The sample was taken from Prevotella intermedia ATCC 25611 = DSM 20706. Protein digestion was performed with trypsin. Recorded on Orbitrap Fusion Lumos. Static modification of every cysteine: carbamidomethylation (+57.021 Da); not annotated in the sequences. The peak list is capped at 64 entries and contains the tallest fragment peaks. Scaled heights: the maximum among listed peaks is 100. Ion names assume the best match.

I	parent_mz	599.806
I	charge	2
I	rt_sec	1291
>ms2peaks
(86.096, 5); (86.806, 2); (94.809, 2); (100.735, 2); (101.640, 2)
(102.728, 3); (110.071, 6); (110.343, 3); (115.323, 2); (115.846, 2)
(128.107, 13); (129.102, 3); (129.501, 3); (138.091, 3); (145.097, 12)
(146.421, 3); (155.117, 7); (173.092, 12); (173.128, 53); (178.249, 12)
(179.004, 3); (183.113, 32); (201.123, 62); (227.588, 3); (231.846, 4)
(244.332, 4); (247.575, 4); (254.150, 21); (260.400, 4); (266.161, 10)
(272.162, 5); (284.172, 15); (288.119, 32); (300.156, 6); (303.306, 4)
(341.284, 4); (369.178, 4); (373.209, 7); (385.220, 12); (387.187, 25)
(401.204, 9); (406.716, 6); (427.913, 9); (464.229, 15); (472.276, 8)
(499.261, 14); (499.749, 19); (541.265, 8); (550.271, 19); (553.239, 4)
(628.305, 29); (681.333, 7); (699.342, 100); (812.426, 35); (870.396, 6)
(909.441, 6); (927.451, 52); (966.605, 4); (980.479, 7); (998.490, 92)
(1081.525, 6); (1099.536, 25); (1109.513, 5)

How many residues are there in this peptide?
Residue count: 11.

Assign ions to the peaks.
284.172 = y_2 | 385.220 = y_3 | 499.261 = y_4 | 628.305 = y_5 | 699.342 = y_6 | 812.426 = y_7 | 406.716 = y_7^2 | 927.451 = y_8 | 464.229 = y_8^2 | 998.490 = y_9 | 499.749 = y_9^2 | 1099.536 = y_10 | 550.271 = y_10^2 | 201.123 = b_2 | 272.162 = b_3 | 387.187 = b_4 | 129.102 = y_1-18 | 266.161 = y_2-18 | 681.333 = y_6-18 | 909.441 = y_8-18 | 980.479 = y_9-18 | 1081.525 = y_10-18 | 541.265 = y_10-18^2 | 183.113 = b_2-18 | 254.150 = b_3-18 | 369.178 = b_4-18 | 173.128 = a_2 | 145.097 = internal TA-28 | 173.092 = internal TA | 288.119 = internal TAD | 300.156 = internal ADI | 401.204 = internal TADI | 86.096 = immonium L/I | 110.071 = immonium H

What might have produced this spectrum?
VTADIAENTHK [99%]

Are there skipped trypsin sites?
No, none.

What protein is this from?
Alkaline protease (CTI16_10840, A0AAJ3RIJ9), residues 45 to 55 (not unique: other genes encoding it, 12).